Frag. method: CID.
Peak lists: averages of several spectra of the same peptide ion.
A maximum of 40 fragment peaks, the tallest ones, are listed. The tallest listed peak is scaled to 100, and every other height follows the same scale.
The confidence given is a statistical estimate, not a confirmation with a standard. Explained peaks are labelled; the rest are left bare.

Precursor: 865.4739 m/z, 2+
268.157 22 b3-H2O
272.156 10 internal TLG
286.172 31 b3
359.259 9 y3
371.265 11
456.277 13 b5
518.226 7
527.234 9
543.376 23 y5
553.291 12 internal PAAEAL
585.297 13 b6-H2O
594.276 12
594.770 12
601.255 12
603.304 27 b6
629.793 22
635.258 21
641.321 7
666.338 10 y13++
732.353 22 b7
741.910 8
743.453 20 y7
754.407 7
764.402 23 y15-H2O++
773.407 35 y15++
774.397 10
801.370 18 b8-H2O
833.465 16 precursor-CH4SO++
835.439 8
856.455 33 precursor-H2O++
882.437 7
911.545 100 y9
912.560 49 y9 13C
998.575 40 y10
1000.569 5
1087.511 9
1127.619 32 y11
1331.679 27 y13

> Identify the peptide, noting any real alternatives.
ALTLGM(+15.99)ESPAAEALIVK (confident, 99%)

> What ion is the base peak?
m/z 911.545: y9, the last 9 residues (PAAEALIVK), charge 1+.

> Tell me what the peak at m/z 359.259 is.
The peak at m/z 359.259 comes from y3, that is, the last 3 residues (IVK), charge 1+.

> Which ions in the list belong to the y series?
y3, y5, y7, y9, y10, y11, y13 and y15.